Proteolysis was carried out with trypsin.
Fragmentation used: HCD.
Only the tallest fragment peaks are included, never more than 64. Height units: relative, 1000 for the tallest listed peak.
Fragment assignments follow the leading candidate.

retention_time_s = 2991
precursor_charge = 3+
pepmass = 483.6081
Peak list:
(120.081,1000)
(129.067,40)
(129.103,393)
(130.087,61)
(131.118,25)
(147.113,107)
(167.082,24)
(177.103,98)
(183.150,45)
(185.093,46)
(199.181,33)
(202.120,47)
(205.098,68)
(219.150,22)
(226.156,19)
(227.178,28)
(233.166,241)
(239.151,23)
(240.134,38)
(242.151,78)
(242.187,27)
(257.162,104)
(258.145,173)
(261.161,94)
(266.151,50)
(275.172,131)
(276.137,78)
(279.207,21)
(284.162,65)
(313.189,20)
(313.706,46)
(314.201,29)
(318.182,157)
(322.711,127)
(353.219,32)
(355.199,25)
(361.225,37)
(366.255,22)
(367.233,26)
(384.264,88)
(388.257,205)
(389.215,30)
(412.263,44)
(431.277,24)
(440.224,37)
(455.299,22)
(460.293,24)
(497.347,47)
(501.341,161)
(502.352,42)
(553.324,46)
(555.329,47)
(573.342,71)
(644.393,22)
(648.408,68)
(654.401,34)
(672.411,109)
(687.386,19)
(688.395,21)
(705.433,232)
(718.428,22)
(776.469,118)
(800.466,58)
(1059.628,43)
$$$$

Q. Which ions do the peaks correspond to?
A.
147.113  y1+
275.172  y2+
388.257  y3+
501.341  y4+
648.408  y5+
705.433  y6+
353.219  y6++
776.469  y7+
1059.628  y10+
261.161  b2+
129.103  y1-H2O+
130.087  y1-NH3+
257.162  y2-H2O+
258.145  y2-NH3+
233.166  a2+
129.067  int(AG)
167.082  int(PS-H2O)
177.103  int(GF-CO)
185.093  int(PS)
199.181  int(LL-CO)
205.098  int(GF)
227.178  int(LL)
242.151  int(LQ)
266.151  int(PSV-H2O)
276.137  int(AGF)
284.162  int(PSV)
318.182  int(GFL)
355.199  int(PSVA)
120.081  imm(F)

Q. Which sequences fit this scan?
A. FLEPSVAGFLLQK (confident, 99%)